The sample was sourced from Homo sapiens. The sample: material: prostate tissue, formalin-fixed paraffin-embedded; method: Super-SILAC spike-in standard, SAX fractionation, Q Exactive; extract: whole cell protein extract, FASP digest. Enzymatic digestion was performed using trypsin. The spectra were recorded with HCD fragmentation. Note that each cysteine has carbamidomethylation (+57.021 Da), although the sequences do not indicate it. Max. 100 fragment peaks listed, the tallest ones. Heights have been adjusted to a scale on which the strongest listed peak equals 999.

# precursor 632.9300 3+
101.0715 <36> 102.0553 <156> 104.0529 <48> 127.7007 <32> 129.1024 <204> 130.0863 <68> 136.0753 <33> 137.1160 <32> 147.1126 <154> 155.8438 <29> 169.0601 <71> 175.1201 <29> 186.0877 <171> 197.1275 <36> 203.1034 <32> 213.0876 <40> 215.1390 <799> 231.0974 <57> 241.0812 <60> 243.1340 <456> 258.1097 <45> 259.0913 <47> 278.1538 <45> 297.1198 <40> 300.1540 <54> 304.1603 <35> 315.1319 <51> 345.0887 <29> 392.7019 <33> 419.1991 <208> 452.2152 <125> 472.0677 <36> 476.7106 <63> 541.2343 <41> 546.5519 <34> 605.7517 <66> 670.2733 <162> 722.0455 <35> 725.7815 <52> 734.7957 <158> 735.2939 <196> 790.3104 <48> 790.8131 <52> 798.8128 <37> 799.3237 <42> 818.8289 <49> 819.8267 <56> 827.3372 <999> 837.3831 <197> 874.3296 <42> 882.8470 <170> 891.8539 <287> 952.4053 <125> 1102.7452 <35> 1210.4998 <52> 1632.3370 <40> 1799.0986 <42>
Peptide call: LEGQEEEEDNRDSSMK selected as M+1
Chance of being right: 0.90
Modifications: none; Chemical formula: C73H118N22O35S; Calculated mass: 1894.7851 Da; Intensity explained: 88%; Backbone bonds with an ion: 12 of 15; Observed mass: 1895.768 Da (M+1 peak)
Peak labels:
mz,ion
147.11,y1
278.15,y2
452.22,y4
837.38,y7
419.20,y7++
952.41,y8
476.71,y8++
541.23,y9++
1210.50,y10
605.75,y10++
670.27,y11++
734.80,y12++
798.81,y13++
827.34,y14++
891.85,y15++
243.13,b2
300.15,b3
129.10,y1-H2O
130.09,y1-NH3
725.78,y12-H2O++
790.31,y13-NH3++
818.83,y14-NH3++
882.85,y15-H2O++
215.14,a2
186.09,int. GQ
231.10,int. EE-CO
241.08,int. EE-H2O
258.11,int. QE
259.09,int. EE
297.12,int. EGQ-H2O
315.13,int. EGQ
101.07,immonium Q
102.06,immonium E
104.05,immonium M
735.29,y12++ isotope
790.81,y13-NH3++ isotope